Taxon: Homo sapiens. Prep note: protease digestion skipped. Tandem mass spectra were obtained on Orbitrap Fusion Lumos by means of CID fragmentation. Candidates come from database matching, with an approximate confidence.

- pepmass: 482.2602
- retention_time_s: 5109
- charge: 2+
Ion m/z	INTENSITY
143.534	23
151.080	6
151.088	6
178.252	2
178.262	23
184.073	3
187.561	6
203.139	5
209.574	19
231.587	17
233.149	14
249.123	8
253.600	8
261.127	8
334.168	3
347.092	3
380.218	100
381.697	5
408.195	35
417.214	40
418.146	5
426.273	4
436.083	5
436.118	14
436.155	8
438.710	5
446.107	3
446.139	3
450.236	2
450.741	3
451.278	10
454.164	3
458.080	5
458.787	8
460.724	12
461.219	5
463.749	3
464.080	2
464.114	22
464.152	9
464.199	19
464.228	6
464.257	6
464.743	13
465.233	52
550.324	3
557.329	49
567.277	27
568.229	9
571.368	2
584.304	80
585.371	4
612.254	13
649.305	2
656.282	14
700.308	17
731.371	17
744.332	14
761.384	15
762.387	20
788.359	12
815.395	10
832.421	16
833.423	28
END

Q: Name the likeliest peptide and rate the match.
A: ALDNGLFTL
Estimated confidence: near certain, 98%

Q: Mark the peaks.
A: 233.15 is y_2, 380.22 is y_3, 550.32 is y_5, 584.30 is b_6, 731.37 is b_7, 832.42 is b_8, 761.38 is y_7-H2O, 567.28 is b_6-NH3, 815.40 is b_8-NH3

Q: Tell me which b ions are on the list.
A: b6, b7 and b8.

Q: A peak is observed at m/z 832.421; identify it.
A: The peak at m/z 832.421 is assigned to b_8, which represents the first 8 residues (ALDNGLFT), charge 1+.

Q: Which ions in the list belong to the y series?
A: y2, y3 and y5.